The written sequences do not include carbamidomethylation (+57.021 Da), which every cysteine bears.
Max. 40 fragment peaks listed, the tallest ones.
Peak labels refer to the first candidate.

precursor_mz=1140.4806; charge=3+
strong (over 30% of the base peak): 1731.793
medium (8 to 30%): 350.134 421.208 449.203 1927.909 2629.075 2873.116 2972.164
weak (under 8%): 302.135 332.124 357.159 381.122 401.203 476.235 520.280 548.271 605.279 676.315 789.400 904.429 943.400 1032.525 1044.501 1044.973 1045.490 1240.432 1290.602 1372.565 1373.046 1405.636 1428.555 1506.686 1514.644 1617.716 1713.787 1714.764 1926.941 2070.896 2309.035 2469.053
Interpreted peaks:
| m/z | ion |
|---|---|
| 476.235 | y4 |
| 605.279 | y5 |
| 676.315 | y6 |
| 789.400 | y7 |
| 904.429 | y8 |
| 1032.525 | y9 |
| 1290.602 | y11 |
| 1405.636 | y12 |
| 1506.686 | y13 |
| 1731.793 | y15 |
| 1927.909 | y17 |
| 350.134 | b3 |
| 449.203 | b4 |
| 548.271 | b5 |
| 1372.565 | b23(2+) |
| 1617.716 | y14-NH3 |
| 1713.787 | y15-H2O |
| 1714.764 | y15-NH3 |
| 2070.896 | y18-NH3 |
| 332.124 | b3-H2O |
| 421.208 | a4 |
| 520.280 | a5 |
| 302.135 | int(SDV) |
| 357.159 | int(CPV) |
| 381.122 | int(CGY) |
| 401.203 | int(SDVV) |
Top candidate: FSDVVEDCCGYCPVPQTDEEKDIAEEEAK - 99%
Modifications: only the fixed ones; Theoretical neutral mass: 3418.4163 Da; Cleavages seen: 14 of 28; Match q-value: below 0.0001; From protein: Ankyrin repeat protein (SMACR_04900, A0A8S8ZRJ0); Position in protein: 438-466; Measured neutral mass: 3418.420 Da

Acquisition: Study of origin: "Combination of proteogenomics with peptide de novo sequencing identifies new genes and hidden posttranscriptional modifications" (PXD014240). The analysed material came from Sordaria macrospora. The sample: strain: R19027 (wild type); genotype: wild type; genome: PRJNA391581; material: mycelium; time: 7 days; medium: BMM liquid medium; method: trypsin digestion, pH 8. Digestion was done with trypsin.